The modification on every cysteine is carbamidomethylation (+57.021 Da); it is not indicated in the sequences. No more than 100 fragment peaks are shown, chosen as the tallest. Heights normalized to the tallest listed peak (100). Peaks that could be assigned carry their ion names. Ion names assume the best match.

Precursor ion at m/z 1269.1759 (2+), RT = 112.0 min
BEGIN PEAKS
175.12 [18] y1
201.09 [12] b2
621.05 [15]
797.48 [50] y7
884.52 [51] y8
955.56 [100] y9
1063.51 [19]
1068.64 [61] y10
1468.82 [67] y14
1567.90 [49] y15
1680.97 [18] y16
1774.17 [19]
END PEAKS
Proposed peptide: AEGEAEAAQLVSEALIASPALVELR [high]
PTMs: none; Elemental formula: C110H185N29O39; Explained intensity: 89%; Backbone bonds with an ion: 9 of 24; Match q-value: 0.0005; Order not shown by the fragments: A1-E2, G3-Q9, S12-L15, P19-L24

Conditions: The sample was sourced from Phaeocystis antarctica. Protease: trypsin. What were the spectra measured on? Q Exactive.